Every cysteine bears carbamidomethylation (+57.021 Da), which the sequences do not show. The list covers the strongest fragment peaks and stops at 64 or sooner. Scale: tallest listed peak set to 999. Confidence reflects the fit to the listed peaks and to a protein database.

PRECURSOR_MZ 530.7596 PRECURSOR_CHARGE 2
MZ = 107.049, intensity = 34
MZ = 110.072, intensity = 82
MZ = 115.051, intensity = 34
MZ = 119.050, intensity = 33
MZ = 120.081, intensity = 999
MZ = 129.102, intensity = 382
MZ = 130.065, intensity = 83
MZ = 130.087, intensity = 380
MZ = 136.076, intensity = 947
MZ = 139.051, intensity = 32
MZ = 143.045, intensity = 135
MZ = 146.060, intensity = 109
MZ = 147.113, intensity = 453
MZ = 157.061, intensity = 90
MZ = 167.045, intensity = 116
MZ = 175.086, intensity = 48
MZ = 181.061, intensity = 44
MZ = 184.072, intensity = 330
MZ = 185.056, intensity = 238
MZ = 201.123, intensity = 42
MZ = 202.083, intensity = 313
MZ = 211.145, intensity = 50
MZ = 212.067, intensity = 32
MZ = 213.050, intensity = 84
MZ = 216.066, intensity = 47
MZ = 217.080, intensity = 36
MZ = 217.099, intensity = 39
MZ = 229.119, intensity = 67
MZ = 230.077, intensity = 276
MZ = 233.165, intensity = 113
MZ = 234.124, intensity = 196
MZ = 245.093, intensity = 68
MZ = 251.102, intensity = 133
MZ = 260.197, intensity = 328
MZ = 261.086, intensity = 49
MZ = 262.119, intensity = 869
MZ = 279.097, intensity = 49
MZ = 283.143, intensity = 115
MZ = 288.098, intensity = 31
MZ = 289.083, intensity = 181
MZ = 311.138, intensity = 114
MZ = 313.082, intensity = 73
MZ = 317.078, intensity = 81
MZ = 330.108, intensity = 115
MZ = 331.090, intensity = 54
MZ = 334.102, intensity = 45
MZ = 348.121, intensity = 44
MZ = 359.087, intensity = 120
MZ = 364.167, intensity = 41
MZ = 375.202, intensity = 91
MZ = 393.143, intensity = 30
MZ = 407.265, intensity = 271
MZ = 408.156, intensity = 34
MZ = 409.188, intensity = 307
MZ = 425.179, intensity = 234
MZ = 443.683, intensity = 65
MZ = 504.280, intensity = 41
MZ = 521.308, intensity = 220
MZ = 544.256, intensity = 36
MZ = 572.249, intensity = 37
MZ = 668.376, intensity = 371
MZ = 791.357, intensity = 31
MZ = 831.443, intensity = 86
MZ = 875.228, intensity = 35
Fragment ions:
120.08: imm(F)
129.10: y1-H2O
130.09: y1-NH3
136.08: imm(Y)
147.11: y1
202.08: a2
212.07: b2-H2O
213.05: b2-NH3
230.08: b2
234.12: int FN-CO
251.10: int DY-CO
260.20: y2
262.12: int FN
279.10: int DY
283.14: int YF-CO
311.14: int YF
375.20: int NFL
393.14: b3
407.27: y3
409.19: int FNF
425.18: int YFN
504.28: y4-NH3
521.31: y4
572.25: int YFNF
668.38: y5
831.44: y6
Plausible peptides:
1. NDYFNFLK, 99%
Molecular formula: C51H69N11O14
Calculated mass: 1059.5025 Da
Backbone bonds with an ion: 6 of 7
From protein: Oligopeptidase F (pepF, A0A0B7GXV6)
Residues: 557-564

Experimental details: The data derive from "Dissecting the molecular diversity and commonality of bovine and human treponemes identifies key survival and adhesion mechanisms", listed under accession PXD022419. Recorded for this sample: material: cell pellet. The proteins had been digested by trypsin. Instrument used: Q Exactive.